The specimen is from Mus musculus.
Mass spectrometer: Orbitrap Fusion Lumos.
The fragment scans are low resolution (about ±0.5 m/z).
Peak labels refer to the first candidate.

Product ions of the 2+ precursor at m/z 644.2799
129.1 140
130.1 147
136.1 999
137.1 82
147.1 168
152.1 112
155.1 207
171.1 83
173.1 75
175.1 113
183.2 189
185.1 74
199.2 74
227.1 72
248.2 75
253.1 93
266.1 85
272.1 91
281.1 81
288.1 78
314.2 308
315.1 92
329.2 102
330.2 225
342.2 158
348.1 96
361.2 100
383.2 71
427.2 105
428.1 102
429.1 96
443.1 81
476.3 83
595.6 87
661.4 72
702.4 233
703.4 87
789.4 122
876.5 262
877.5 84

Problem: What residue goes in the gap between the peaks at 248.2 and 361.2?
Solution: With a residue mass of 113.1, leucine or isoleucine (L/I) matches the gap of 113.0.

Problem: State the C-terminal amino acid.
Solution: K (lysine).

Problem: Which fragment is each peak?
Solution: 147.1 y1 +K, 248.2 y2 +T, 361.2 y3 +L, 476.3 y4 +D, 702.4 y6 +PE, 789.4 y7 +S, 876.5 y8 +S, 281.1 b2 +S(ph)L, 129.1 y1-H2O, 130.1 y1-NH3, 183.2 b2-H3PO4, 314.2 b3-H3PO4, 253.1 a2, 703.4 y6 13C, 877.5 y8 13C

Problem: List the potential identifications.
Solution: S(ph)LMSSPEDLTK
Estimated probability: 0.99